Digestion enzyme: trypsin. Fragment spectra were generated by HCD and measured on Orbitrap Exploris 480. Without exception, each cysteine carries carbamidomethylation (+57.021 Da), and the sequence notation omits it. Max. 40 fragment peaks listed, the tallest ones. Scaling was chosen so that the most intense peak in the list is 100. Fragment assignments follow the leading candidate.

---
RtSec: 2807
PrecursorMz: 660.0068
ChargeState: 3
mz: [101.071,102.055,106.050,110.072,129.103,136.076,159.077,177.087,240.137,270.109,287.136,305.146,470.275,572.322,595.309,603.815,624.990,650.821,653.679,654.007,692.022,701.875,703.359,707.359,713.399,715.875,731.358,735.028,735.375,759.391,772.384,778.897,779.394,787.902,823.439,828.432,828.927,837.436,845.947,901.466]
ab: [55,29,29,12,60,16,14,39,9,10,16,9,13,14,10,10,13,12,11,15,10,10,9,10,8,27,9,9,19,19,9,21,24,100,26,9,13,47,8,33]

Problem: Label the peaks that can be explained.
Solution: y1+ (106.050) | y2+ (177.087) | y3+ (305.146) | b4+ (470.275) | b6+ (713.399) | b10++ (595.309) | b12++ (715.875) | b13++ (759.391) | b14++ (787.902) | b15++ (837.436) | b16++ (901.466) | y2-H2O+ (159.077) | y3-H2O+ (287.136) | y8-NH3+ (772.384) | b11-NH3++ (650.821) | b12-NH3++ (707.359) | b14-H2O++ (778.897) | b14-NH3++ (779.394) | b15-H2O++ (828.432) | b15-NH3++ (828.927) | parent-H2O+++ (654.007) | Q immonium (101.071) | E immonium (102.055) | Y immonium (136.076)

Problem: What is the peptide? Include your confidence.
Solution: AREIKDYGQQQISGVQAS
ID confidence: very strong, 99%

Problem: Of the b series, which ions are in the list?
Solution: b4, b6, b10, b12, b13, b14, b15 and b16.

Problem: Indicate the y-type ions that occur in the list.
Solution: y1, y2 and y3.